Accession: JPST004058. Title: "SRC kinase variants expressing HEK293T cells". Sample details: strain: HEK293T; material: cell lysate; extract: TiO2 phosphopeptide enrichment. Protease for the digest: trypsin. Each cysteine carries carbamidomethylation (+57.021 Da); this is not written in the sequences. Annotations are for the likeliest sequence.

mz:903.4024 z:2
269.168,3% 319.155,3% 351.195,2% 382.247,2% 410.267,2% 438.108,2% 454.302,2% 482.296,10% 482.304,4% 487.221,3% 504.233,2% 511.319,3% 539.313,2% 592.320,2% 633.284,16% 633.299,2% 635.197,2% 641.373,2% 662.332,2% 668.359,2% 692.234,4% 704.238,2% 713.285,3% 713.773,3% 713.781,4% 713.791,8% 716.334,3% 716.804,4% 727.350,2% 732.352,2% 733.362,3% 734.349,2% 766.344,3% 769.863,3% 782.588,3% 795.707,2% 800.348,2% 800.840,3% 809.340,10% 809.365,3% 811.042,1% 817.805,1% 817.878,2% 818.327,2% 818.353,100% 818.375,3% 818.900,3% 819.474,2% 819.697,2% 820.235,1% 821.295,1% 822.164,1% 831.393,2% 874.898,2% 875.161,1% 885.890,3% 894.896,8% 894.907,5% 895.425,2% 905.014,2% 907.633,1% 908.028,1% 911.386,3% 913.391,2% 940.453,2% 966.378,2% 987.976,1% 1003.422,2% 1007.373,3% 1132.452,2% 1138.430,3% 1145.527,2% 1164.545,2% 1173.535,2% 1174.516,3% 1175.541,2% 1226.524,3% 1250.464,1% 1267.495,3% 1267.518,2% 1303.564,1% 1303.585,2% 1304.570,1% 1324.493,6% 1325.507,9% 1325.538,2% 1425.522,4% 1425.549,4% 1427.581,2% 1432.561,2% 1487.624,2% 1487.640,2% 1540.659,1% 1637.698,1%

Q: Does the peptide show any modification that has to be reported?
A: Yes, record phosphorylation on Y8.

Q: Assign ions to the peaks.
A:
y3 +DGK	319.16
y5 +NA	504.23
y6 +E	633.28
y7 +V	732.35
y8 +Y	895.43
y9 +Y[Phospho]	1138.43
y10 +E	1267.50
y11 +G	1324.49
y12 +T	1425.55
y12 2+	713.29
y14 2+ +PL	818.35
y15 2+ +L	874.90
b5	482.30
b6 +G	539.31
b7 +E	668.36
b8 +Y[Phospho]	911.39
b10 +YV	1173.54
b13 +ENA	1487.64
y5-NH3	487.22
y10-NH3	1250.46
y14-H2O 2+	809.34
a5	454.30
a6	511.32
a10	1145.53
p-NH3 2+	894.90
y12 2+ iso1	713.78
y11 iso1	1325.51

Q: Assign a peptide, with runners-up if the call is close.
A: GLPLTGEY[Phospho]YVENADGK (confidence 99%)

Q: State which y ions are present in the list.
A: y3, y5, y6, y7, y8, y9, y10, y11, y12, y14 and y15.

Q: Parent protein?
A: BCL-6 corepressor (BCOR, Q6W2J9), residues 1376 to 1391.

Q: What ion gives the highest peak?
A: It is y14 2+ at m/z 818.353: the last 14 residues (PLTGEYYVENADGK), charge 2+.